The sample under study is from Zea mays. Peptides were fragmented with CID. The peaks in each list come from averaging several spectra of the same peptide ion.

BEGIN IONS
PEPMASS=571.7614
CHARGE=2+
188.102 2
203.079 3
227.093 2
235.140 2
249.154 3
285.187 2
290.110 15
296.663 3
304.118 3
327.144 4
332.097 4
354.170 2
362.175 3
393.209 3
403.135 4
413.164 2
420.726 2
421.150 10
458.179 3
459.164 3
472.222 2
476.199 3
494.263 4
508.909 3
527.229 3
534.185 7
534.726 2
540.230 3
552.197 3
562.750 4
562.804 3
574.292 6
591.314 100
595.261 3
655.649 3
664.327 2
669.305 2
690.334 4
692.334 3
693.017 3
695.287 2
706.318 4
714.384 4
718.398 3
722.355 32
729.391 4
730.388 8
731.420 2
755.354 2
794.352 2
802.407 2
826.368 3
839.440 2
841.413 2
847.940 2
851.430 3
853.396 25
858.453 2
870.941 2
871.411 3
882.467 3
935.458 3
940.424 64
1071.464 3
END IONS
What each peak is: 203.079 b2; 290.110 b3; 403.135 b4-18; 421.150 b4; 494.263 y4; 527.229 y9-18^2; 534.185 b5-18; 552.197 b5; 562.750 p-18^2; 574.292 y5-17; 591.314 y5; 722.355 y6; 853.396 y7; 940.424 y8; 1071.464 y9
Possible identities:
1. AMSMMPGVYR	confident, 99%
PTMs: none
Chemical formula: C48H79N13O13S3
Theoretical neutral mass: 1141.5082 Da
Explained intensity: 67%
Backbone bonds with an ion: 6 of 9
Species: Zea mays
Order not shown by the fragments: G7-R10